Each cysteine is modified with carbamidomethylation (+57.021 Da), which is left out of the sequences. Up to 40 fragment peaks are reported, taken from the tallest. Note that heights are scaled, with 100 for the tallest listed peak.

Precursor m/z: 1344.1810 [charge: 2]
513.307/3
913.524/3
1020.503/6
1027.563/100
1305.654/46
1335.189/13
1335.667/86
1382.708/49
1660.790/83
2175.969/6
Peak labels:
513.307 → y4
913.524 → y8
1027.563 → y9
1305.654 → y11
1335.667 → parent-NH3^2
1382.708 → b13
1660.790 → b15
Candidate sequences:
1) RAELLNAQSGINDYDNPGFVPLQR 60%
Neutral mass: 2686.347 Da

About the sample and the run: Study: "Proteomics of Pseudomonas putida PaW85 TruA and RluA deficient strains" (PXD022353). Sample origin: Pseudomonas putida KT2440. Sample conditions: strain: PaW85 (KT2440 isogenic); material: whole cells; genotype: truA deletion; medium: M9 glucose + casamino acids; time: mid-log phase. Proteins were cut into peptides with trypsin. What were the spectra measured on? LTQ Orbitrap XL.